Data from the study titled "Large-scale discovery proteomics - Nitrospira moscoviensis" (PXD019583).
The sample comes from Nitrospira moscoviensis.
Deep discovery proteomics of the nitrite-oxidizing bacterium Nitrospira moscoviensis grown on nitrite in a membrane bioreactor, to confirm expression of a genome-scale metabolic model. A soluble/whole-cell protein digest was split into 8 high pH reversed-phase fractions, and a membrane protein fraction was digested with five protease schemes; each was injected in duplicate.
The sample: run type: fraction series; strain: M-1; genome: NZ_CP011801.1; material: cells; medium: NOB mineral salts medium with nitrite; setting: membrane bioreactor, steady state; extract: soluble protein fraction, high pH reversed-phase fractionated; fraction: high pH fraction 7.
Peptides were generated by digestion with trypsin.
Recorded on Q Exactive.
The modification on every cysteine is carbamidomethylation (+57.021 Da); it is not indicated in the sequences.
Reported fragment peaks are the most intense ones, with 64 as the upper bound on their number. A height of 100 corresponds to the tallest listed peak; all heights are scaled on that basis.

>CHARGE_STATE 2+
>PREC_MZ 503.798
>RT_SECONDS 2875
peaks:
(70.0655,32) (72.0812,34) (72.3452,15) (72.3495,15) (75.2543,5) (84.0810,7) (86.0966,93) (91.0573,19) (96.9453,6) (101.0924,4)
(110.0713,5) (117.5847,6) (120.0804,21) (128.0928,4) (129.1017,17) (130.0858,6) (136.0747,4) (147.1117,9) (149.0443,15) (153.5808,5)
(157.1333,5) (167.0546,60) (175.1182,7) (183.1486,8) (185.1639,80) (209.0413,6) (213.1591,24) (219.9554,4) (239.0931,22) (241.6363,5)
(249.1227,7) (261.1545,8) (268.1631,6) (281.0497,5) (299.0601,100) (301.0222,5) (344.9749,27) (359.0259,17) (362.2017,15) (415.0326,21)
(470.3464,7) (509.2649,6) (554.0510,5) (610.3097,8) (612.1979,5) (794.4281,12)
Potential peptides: {"LVALTFTNK": "confident"}
Modified residues: none | Chemical formula: C47H79N11O13 | Bonds covered: 6 of 8 | Neutral mass: 1005.581 Da
Explained peaks: 147.1117 (y(1)) | 261.1545 (y(2)) | 362.2017 (y(3)) | 509.2649 (y(4)) | 610.3097 (y(5)) | 794.4281 (y(7)) | 213.1591 (b(2)) | 129.1017 (y(1)-H2O) | 130.0858 (y(1)-NH3) | 185.1639 (a(2)) | 72.0812 (Imm-V) | 84.0810 (Imm-K-NH3) | 86.0966 (Imm-L/I) | 120.0804 (Imm-F)